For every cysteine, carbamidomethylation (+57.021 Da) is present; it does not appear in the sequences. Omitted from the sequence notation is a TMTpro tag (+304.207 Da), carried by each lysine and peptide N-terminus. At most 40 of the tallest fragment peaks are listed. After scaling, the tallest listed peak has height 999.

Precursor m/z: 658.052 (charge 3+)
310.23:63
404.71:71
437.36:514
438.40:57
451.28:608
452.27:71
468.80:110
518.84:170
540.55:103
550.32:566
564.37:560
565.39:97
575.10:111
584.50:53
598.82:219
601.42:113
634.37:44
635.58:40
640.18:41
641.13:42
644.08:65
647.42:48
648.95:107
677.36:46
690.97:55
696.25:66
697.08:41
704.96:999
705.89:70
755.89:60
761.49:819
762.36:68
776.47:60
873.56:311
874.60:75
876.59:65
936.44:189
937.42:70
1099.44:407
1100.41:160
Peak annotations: 451.28 is y1 +K, 564.37 is y2 +I, 776.47 is y4 +IV, 873.56 is y5 +P, 437.36 is y5 2+, 518.84 is y6 2+ +Y, 677.36 is b4, 936.44 is b6 +MQ, 468.80 is b6 2+, 1099.44 is b7 +Y, 550.32 is b7 2+, 598.82 is b8 2+ +P, 704.96 is b10 2+ +IV, 761.49 is b11 2+ +I, 452.27 is y1 M+1, 565.39 is y2 M+1, 874.60 is y5 M+1, 937.42 is b6 M+1, 1100.41 is b7 M+1
Possible peptides:
1. SIDGMQYPIVIK, 0.99
PTMs: only the fixed ones; Formula: C78[13C]14H152N16[15N]4O24S; Monoisotopic mass: 1971.1360 Da; Matched intensity: 81%; Cleavages seen: 6 of 11; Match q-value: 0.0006; Source protein: L-2-hydroxyglutarate dehydrogenase, mitochondrial (L2HGDH, Q9H9P8); Organism: Homo sapiens; Observed mass: 1971.134 Da; Order not fixed by the main ion series: S1-G4, M5-Q6, I9-V10

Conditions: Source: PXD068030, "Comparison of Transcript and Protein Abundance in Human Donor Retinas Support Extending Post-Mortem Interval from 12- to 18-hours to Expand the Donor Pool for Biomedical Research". Source species: Homo sapiens. Experimental condition: material: retina (macular punch inferior to fovea); mixed in multiplex: post-mortem interval 12 h and 18 h, 7 donors; fraction: high pH fraction 31% acetonitrile. The protein sample was treated with trypsin for digestion. MS instrument: Orbitrap Eclipse | fragmentation: CID. Expect fragment mass errors of up to 0.5 m/z.